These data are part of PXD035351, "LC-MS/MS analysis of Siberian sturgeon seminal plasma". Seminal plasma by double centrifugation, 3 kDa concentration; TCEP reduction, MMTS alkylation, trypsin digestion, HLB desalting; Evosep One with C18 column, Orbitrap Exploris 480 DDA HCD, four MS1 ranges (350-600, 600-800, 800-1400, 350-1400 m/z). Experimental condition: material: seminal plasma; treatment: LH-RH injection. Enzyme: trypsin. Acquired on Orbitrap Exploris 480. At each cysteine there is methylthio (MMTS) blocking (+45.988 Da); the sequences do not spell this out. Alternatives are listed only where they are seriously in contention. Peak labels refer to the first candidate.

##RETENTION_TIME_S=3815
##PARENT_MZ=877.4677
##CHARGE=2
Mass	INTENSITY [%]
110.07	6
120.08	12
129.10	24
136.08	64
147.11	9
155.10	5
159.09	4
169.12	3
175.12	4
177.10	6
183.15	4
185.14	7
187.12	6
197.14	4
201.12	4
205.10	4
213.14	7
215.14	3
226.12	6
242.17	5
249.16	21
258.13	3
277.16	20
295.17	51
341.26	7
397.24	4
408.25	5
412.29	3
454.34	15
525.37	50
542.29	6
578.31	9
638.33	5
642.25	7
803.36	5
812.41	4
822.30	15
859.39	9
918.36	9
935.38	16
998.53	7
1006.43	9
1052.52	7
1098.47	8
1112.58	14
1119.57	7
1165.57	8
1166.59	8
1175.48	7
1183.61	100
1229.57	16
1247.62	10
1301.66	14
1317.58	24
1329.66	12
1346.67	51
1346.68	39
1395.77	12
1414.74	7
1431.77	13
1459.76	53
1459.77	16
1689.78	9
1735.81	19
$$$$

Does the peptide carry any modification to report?
Yes. Modification entry: oxidation on M9.

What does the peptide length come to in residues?
Residue count: 15.

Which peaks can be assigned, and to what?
{"y2 +YL": 295.17, "y3 +L": 408.25, "b3 +KLV": 341.26, "b4 +L": 454.34, "b5 +A": 525.37, "b9": 998.53, "b10 +N": 1112.58, "b11 +A": 1183.61, "b12 +Y": 1346.68, "b13 +L": 1459.76, "y2-18": 277.16, "b11-17": 1166.59, "b12-17": 1329.66, "b13-64": 1395.77, "a13": 1431.77, "immonium Y": 136.08}

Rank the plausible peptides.
KLVLAPDNM(+15.99)NAYLYL (prob. 90%); or KLVLAP(+15.99)DNMNAYLYL (prob. 5%)

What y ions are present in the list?
y2 and y3.

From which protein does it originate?
Transferrin-like domain-containing protein (EOD39_6957, A0A444U8B4, Acipenser ruthenus), residues 307 to 321; the same sequence is also encoded elsewhere (other genes: 4).